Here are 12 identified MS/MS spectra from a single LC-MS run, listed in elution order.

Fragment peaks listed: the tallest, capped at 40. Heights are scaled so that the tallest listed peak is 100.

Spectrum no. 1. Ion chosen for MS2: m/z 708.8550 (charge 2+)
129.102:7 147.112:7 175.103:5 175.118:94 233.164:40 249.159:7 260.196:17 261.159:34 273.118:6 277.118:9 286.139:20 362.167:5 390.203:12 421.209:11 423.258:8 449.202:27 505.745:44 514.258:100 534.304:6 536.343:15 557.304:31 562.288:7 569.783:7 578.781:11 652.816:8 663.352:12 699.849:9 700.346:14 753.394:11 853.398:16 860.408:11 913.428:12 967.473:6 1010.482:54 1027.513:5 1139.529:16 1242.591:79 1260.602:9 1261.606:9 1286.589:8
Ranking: {"IFEPC[Carbamidomethyl]GRPAVDR": "90%"}
Share of listed intensity explained: 76%
From protein: Retinal-specific phospholipid-transporting ATPase ABCA4 (ABCA4, P78363)
Precursor neutral mass: 1415.695 Da
Peaks accounted for: 175.118 y(1), 233.164 a(2), 261.159 b(2), 273.118 y(2)-NH3, 277.118 int FE, 286.139 int AVD, 390.203 b(3), 505.745 b(9)-H2O++, 514.258 y(9)++, 557.304 y(5), 578.781 y(10)++, 699.849 prec-H2O++, 700.346 prec-NH3++, 753.394 y(7)-NH3, 860.408 b(7), 913.428 y(8)-NH3, 1010.482 b(9)-H2O, 1027.513 y(9), 1139.529 y(10)-NH3, 1242.591 b(11), 1286.589 y(11)-NH3

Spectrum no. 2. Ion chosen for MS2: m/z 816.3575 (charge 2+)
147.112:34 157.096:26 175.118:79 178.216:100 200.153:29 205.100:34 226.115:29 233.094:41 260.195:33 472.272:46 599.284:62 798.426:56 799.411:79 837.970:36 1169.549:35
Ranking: {"TMETGSYSESSPDLK": "90%"}
Share of listed intensity explained: 26%
From protein: Oxygen-regulated protein 1 (RP1, P56715)
Precursor neutral mass: 1630.700 Da
Peaks accounted for: 147.112 y(1), 205.100 a(2), 233.094 b(2), 260.195 y(2), 472.272 y(4)

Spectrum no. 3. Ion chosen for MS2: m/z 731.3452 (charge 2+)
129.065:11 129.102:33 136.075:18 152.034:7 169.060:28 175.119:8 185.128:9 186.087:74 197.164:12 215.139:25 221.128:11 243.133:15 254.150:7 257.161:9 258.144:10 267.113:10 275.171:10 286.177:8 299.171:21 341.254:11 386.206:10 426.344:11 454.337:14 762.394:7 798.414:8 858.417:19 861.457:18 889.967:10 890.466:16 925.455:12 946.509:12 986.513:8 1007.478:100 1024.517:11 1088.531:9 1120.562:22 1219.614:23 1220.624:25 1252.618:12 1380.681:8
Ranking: {"EIMYYQQALM[Oxidation]R": "90%"}
Share of listed intensity explained: 18%
From protein: Regulator of G-protein signaling 9 (RGS9, O75916)
Precursor neutral mass: 1460.676 Da
Peaks accounted for: 136.075 Y immonium, 175.119 y(1), 215.139 a(2), 243.133 b(2), 762.394 y(6), 861.457 y(7)-CH4SO, 925.455 y(7), 1024.517 y(8)-CH4SO, 1088.531 y(8)
Likely co-fragmented peptide: KLVIPSELGYGER (2+), giving 341.254 b(3), 454.337 b(4), 1007.478 y(9), 1120.562 y(10)

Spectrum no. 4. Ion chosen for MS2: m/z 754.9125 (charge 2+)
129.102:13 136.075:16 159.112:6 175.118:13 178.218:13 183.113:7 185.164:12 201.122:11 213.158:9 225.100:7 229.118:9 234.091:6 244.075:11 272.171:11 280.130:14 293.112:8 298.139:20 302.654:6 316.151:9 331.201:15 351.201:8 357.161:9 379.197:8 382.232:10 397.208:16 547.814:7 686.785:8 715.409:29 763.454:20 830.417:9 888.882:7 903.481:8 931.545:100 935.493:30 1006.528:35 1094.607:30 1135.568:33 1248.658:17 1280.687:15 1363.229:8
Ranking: {"EVSVYPAPAGLHIR": "90%"}
Share of listed intensity explained: 42%
From protein: FERM and PDZ domain-containing protein 2 (FRMPD2, Q68DX3)
Precursor neutral mass: 1507.810 Da
Peaks accounted for: 136.075 Y immonium, 175.118 y(1), 201.122 a(2), 229.118 b(2), 298.139 b(3)-H2O, 316.151 b(3), 382.232 y(7)++, 397.208 b(4)-H2O, 547.814 y(10)++, 763.454 y(7), 931.545 y(9), 1094.607 y(10)
Likely co-fragmented peptide: C[Carbamidomethyl]TIEAGYPGVLSSR (2+), giving 715.409 y(7), 935.493 y(9), 1006.528 y(10), 1135.568 y(11), 1248.658 y(12)

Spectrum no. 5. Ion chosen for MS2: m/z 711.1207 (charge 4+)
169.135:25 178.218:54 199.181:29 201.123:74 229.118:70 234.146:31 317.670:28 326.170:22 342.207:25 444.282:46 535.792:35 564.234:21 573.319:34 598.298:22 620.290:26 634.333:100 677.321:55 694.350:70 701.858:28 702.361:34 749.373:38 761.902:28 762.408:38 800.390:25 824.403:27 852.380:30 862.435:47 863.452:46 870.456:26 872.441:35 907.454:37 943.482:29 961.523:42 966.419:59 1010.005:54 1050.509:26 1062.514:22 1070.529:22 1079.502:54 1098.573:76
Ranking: {"LLGHREPSAHPVEVFSFDLHEPLSK": "90%"}
Share of listed intensity explained: 34%
From protein: Endosomal/lysosomal proton channel TMEM175 (TMEM175, Q9BSA9)
Precursor neutral mass: 2840.454 Da
Peaks accounted for: 199.181 a(2), 234.146 y(2), 326.170 int PVE, 444.282 y(4), 573.319 y(5), 761.902 b(14)++, 762.408 b(14)++ isotope, 863.452 y(15)-H2O++, 870.456 b(16)-NH3++, 872.441 y(15)++, 943.482 b(17)-H2O++, 961.523 b(9), 1010.005 b(18)++, 1098.573 b(10)

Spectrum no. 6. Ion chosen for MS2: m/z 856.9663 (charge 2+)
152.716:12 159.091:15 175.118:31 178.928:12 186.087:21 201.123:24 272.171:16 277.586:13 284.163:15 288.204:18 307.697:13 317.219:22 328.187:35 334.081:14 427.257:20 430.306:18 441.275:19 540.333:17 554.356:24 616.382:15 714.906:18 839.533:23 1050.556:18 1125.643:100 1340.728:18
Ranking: {"LSTATNPQNGLSQILR": "90%"}
Share of listed intensity explained: 40%
From protein: MAGUK p55 subfamily member 4 (MPP4, Q96JB8)
Precursor neutral mass: 1711.918 Da
Peaks accounted for: 175.118 y(1), 201.123 b(2), 284.163 b(3)-H2O, 288.204 y(2), 616.382 y(5), 1125.643 y(10), 1340.728 y(12)

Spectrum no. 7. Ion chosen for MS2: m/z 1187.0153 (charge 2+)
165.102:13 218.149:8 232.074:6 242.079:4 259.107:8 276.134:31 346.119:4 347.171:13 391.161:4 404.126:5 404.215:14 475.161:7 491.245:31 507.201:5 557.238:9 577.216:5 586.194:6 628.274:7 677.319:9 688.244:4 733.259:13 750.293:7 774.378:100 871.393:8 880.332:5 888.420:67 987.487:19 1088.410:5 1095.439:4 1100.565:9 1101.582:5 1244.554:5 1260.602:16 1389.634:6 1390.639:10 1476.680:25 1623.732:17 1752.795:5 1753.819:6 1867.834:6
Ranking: {"FQAC[Carbamidomethyl]NEFSEC[Carbamidomethyl]LVNPWSGEAK": "99%"}
Share of listed intensity explained: 88%
From protein: Interphotoreceptor matrix proteoglycan 2 (IMPG2, Q9BZV3)
Precursor neutral mass: 2372.016 Da
Peaks accounted for: 218.149 y(2), 232.074 int AC[Carbamidomethyl], 259.107 b(2)-NH3, 276.134 b(2), 346.119 int AC[Carbamidomethyl]N, 347.171 b(3), 391.161 int NEF, 404.126 int C[Carbamidomethyl]NE, 404.215 y(4), 475.161 int AC[Carbamidomethyl]NE, 491.245 y(5), 507.201 b(4), 557.238 int PWSGE, 628.274 int PWSGEA, 677.319 y(6), 733.259 b(6)-NH3, 750.293 b(6), 774.378 y(7), 871.393 y(8)-NH3, 880.332 b(7)-NH3, 888.420 y(8), 987.487 y(9), 1100.565 y(10), 1260.602 y(11), 1389.634 y(12), 1390.639 y(12) isotope, 1476.680 y(13), 1623.732 y(14), 1752.795 y(15)

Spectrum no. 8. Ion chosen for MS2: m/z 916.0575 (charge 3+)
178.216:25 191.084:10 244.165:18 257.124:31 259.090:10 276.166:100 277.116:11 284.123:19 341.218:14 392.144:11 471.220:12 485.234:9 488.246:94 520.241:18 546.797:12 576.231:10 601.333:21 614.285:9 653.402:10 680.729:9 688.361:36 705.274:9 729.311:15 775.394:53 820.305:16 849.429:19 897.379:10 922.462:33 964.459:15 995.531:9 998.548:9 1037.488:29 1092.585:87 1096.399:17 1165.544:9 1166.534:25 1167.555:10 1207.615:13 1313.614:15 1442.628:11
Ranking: {"GAQVEEDPADYEEFEDFSSLPDTR": "99%"}
Share of listed intensity explained: 63%
From protein: Ankyrin repeat domain-containing protein 33B (ANKRD33B, A6NCL7)
Precursor neutral mass: 2745.151 Da
Peaks accounted for: 257.124 b(3), 259.090 int EE, 276.166 y(2), 277.116 int EF, 284.123 int DPA, 392.144 int FED, 471.220 y(4)-NH3, 485.234 b(5), 488.246 y(4), 576.231 int PADYE, 601.333 y(5), 614.285 b(6), 688.361 y(6), 705.274 int PADYEE, 729.311 b(7), 775.394 y(7), 922.462 y(8), 1037.488 y(9), 1166.534 y(10), 1313.614 y(11), 1442.628 y(12)

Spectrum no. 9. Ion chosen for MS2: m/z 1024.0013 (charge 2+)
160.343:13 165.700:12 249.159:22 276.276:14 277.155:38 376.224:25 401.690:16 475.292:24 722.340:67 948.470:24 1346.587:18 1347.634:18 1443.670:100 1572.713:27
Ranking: {"YLVVEPPEGDGALC[Carbamidomethyl]LVC[Carbamidomethyl]R": "90%"}
Share of listed intensity explained: 78%
From protein: EPM2A-interacting protein 1 (EPM2AIP1, Q7L775)
Precursor neutral mass: 2045.988 Da
Peaks accounted for: 249.159 a(2), 277.155 b(2), 376.224 b(3), 475.292 b(4), 722.340 y(13)++, 948.470 y(8), 1443.670 y(13), 1572.713 y(14)

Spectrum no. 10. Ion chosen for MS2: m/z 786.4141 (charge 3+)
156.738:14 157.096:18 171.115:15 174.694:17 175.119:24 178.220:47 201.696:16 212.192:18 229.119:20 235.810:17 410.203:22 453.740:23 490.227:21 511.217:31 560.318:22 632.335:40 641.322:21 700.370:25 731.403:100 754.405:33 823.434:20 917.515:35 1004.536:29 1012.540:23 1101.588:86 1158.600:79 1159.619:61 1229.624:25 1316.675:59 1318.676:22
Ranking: {"QAAGAELLSTVSAGPSSVVSLQER": "90%"}
Share of listed intensity explained: 57%
From protein: Regulator of G-protein signaling 9-binding protein (RGS9BP, Q6ZS82)
Precursor neutral mass: 2356.220 Da
Peaks accounted for: 175.119 y(1), 511.217 b(6)-NH3, 632.335 y(5), 641.322 b(7), 731.403 y(6), 754.405 b(8), 823.434 b(9)-H2O, 917.515 y(8), 1004.536 y(9), 1101.588 y(10), 1158.600 y(11), 1316.675 y(13)

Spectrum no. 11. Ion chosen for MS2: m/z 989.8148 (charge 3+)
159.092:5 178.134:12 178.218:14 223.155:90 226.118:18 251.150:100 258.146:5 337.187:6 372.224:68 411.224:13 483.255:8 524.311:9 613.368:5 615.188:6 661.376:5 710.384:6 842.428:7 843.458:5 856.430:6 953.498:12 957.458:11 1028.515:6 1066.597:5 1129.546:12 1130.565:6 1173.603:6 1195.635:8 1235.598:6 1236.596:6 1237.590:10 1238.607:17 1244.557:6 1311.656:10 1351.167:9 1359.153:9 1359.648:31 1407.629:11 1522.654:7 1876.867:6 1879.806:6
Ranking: {"HLPALELWKDIEDYDTADNDLQPQK": "99%"}
Share of listed intensity explained: 69%
From protein: Rhodopsin kinase GRK1 (GRK1, Q15835)
Precursor neutral mass: 2966.423 Da
Peaks accounted for: 159.092 W immonium, 223.155 a(2), 226.118 int QP, 251.150 b(2), 258.146 y(2)-NH3, 372.224 y(3), 411.224 int PALE, 483.255 y(4)-NH3, 524.311 int PALEL, 613.368 y(5), 661.376 b(6), 710.384 y(6)-H2O, 842.428 y(7), 957.458 y(8), 1028.515 y(9), 1129.546 y(10), 1244.557 y(11), 1359.153 y(23)++, 1407.629 y(12), 1522.654 y(13), 1879.806 y(16)

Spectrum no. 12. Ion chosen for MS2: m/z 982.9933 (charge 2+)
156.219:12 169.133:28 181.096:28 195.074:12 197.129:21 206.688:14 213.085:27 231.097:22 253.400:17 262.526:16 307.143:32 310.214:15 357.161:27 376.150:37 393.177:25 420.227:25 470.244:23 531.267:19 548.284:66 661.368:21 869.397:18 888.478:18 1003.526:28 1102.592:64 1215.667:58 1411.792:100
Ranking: {"ETYC[Carbamidomethyl]PVIVDNLIQLC[Carbamidomethyl]K": "99%"}
Share of listed intensity explained: 77%
From protein: Large ribosomal subunit protein mL37 (MRPL37, Q9BZE1)
Precursor neutral mass: 1963.972 Da
Peaks accounted for: 169.133 int PV-CO, 197.129 int PV, 213.085 b(2)-H2O, 231.097 b(2), 307.143 y(2), 310.214 int PVI, 357.161 int C[Carbamidomethyl]PV, 376.150 b(3)-H2O, 420.227 y(3), 470.244 int C[Carbamidomethyl]PVI, 548.284 y(4), 661.368 y(5), 1003.526 y(8), 1102.592 y(9), 1215.667 y(10), 1411.792 y(12)

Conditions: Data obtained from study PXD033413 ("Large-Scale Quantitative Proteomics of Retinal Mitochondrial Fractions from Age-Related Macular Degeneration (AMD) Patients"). Source organism: Homo sapiens. Sample details: material: retinal pigment epithelium, organelle-enriched fraction; clinical group: early AMD (Minnesota Grading System stage 2). The protease used was trypsin. The instrument in this experiment was Orbitrap Fusion Lumos.